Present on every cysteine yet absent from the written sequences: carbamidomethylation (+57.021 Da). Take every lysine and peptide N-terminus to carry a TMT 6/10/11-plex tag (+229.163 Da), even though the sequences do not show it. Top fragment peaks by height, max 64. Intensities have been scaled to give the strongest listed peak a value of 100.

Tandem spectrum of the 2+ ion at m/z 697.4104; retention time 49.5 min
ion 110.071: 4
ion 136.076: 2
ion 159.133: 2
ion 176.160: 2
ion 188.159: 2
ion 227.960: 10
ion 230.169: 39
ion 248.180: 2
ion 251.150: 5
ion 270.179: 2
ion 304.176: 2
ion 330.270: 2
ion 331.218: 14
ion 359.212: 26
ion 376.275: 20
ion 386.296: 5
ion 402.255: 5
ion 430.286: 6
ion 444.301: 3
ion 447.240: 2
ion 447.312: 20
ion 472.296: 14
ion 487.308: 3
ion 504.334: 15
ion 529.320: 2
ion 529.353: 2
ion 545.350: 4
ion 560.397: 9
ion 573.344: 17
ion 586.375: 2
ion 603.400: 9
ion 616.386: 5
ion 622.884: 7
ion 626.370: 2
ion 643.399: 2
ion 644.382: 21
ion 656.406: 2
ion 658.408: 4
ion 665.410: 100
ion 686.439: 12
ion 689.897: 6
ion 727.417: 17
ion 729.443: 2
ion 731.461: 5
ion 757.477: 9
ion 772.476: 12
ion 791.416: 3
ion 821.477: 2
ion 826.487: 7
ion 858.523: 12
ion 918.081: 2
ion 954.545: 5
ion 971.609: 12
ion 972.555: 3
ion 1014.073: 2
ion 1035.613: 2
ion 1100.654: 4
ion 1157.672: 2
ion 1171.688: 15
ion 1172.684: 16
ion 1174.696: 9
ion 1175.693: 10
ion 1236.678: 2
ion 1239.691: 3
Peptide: ELTAM(+15.99)VQK
Estimated confidence: very strong, 99%
Modifications: oxidation on M5
Error: +0.7 ppm
Cleavages seen: 7 of 7
Measured neutral mass: 1392.806 Da
Identified fragments: 230.169: tag ion; 331.218: a1; 359.212: b1; 376.275: y1; 444.301: a2; 472.296: b2; 487.308: y2-NH3; 504.334: y2; 545.350: a3; 573.344: b3; 586.375: y3-NH3; 603.400: y3; 616.386: a4; 626.370: b4-H2O; 644.382: b4; 665.410: p-CH4SO++; 686.439: y4-CH4SO; 727.417: b5-CH4SO; 757.477: y5-CH4SO; 791.416: b5; 821.477: y5; 826.487: b6-CH4SO; 858.523: y6-CH4SO; 954.545: b7-CH4SO; 971.609: y7-CH4SO; 1035.613: y7

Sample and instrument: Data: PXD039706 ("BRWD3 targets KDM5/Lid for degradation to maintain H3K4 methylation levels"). The sample was prepared from Drosophila melanogaster. Sample conditions: material: embryos; time: 18-24 h after egg laying; extract: anti-HA immunoprecipitation; mixed conditions: BRWD3-HA IP and Oregon-R control IP, 3 replicates each. Digestion was done with trypsin. Precursors were fragmented using HCD; instrument: Orbitrap Fusion.